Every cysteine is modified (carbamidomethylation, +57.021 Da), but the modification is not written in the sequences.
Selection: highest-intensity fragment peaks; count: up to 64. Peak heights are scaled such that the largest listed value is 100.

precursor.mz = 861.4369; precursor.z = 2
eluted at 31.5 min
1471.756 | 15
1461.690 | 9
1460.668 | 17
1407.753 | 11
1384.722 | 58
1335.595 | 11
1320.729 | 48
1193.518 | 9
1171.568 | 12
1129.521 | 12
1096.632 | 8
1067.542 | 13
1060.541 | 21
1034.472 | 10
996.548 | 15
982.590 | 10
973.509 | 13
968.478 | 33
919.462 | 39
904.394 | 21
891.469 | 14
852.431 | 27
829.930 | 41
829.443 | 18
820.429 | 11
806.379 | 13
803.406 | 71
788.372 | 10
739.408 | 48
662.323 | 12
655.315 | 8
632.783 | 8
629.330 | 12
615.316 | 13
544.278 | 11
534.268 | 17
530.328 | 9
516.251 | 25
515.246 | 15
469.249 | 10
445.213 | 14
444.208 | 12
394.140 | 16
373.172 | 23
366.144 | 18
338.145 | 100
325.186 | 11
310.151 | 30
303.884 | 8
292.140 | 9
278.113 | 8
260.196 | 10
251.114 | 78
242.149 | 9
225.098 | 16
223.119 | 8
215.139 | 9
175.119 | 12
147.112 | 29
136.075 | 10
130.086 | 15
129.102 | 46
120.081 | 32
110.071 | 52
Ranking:
- (ac)-AHSPVQSGLPGM(ox)QNLK, firm
Modifications: acetylation on the N-terminus and oxidation on M12
Molecular formula: C73H120N22O24S
Calculated mass: 1720.8567 Da
Backbone bonds with an ion: 9 of 15
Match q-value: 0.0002
Organism: Homo sapiens
Neutral mass: 1720.859 Da
Residues whose order the peaks leave open: A1-H2, P4-V5, P10-N14
Peak annotations: immonium H = 110.071, y1-H2O = 129.102, y1-NH3 = 130.086, y1 = 147.112, a2 = 223.119, internal-HS = 225.098, b2 = 251.114, y2 = 260.196, a3 = 310.151, internal-PVQ = 325.186, b3 = 338.145, b5-H2O = 516.251, b5 = 534.268, b6 = 662.323, y7-CH4SO = 739.408, y7 = 803.406, b8 = 806.379, precursor-H2O^2 = 852.431, a9 = 891.469, b9 = 919.462, y9 = 973.509, y10-CH4SO = 996.548, y10 = 1060.541, y11-NH3 = 1171.568, y13-CH4SO = 1320.729, y13 = 1384.722, y14-CH4SO = 1407.753, y14 = 1471.756

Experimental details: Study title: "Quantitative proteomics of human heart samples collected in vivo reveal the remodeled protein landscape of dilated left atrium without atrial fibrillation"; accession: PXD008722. Derived from Homo sapiens. Recorded for this sample: material: right atrium biopsy; clinical group: mitral valve regurgitation; fraction: 11. Protease for the digest: trypsin. Spectra from Q Exactive, fragmentation method HCD.